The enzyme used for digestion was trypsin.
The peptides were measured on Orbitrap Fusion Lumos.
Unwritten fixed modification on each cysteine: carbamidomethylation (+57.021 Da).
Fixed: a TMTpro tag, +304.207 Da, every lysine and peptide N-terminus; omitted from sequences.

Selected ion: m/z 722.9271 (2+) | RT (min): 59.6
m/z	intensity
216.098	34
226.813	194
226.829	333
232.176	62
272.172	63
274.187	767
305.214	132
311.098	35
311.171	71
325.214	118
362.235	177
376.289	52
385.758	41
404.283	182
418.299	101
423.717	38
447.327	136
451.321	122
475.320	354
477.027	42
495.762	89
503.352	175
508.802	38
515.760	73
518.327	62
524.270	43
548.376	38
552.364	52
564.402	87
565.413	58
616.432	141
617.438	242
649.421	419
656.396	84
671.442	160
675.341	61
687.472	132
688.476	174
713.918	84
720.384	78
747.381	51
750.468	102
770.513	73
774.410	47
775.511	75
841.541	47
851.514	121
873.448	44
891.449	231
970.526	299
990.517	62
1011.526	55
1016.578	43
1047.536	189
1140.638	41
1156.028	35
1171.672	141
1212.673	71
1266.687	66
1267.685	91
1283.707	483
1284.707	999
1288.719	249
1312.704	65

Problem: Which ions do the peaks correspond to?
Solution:
ion	m/z
y2	274.187
tag ion	305.214
b1	362.235
a2	447.327
b2	475.320
b4	671.442
y6	675.341
precursor-H2O(2+)	713.918
b5	770.513
y7	774.410
b6	841.541
y9	970.526
b9	1171.672

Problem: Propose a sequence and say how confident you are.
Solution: GLPVVATNDVR
How sure: 0.99
Next best: none
Likely also present: VNSDGNVGIGVTTPTK/3 at m/z 723.08, with y1 451.321, b2 518.327, y2 552.364, y3 649.421, b4 720.384, y4 750.468, y5 851.514, b6 891.449, b7 990.517, b8 1047.536